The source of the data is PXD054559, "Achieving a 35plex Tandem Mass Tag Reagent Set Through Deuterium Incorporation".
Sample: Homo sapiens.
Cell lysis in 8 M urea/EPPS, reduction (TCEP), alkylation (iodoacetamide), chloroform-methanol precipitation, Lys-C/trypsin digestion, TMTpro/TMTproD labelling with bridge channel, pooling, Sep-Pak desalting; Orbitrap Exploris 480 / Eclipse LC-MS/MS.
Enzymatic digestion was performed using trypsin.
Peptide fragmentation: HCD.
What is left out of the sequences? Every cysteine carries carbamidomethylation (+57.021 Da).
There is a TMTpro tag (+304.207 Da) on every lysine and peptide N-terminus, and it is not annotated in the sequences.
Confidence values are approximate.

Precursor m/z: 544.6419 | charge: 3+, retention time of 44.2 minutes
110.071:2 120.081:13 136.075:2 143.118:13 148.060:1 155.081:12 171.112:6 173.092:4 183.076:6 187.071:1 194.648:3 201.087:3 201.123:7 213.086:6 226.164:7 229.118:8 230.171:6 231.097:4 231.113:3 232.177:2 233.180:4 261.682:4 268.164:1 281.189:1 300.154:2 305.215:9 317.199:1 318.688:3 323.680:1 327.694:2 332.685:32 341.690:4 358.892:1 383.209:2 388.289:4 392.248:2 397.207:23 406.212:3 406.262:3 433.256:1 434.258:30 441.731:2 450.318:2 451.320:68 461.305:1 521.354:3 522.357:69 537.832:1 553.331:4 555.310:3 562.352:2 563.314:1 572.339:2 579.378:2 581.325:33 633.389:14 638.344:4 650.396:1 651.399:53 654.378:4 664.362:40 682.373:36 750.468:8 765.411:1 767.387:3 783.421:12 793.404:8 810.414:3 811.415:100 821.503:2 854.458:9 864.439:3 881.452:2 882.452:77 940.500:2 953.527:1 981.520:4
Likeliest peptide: EFTEAVEAK (firm, 99%)
PTMs: only the fixed ones
Elemental formula: C61[13C]14H120N12[15N]4O23
Intensity explained: 82%
Bond coverage: 8 of 8
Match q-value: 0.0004
Protein match: Prohibitin 1 (PHB1, P35232)
Protein's organism: Homo sapiens
Observed mass: 1630.904 Da
Residues the ladder does not order: none
Fragment assignments:
y1	451.320
y1++	226.164
y2	522.357
y2++	261.682
y3	651.399
y4	750.468
y5	821.503
b1	434.258
b2	581.325
b3	682.373
b4	811.415
b5	882.452
b6	981.520
y3-H2O	633.389
y3-H2O++	317.199
b2-H2O	563.314
b3-H2O	664.362
b4-H2O	793.404
b5-H2O	864.439
a1	406.262
a2	553.331
a3	654.378
a4	783.421
a5	854.458
a6	953.527
internal AV-CO	143.118
internal AV	171.112
internal EA-CO	173.092
internal EA-H2O	183.076
internal EA	201.087
internal VE-CO	201.123
internal TE-H2O	213.086
internal VE	229.118
internal TE	231.097
internal EAV	300.154
imm. F	120.081
intact tag	305.215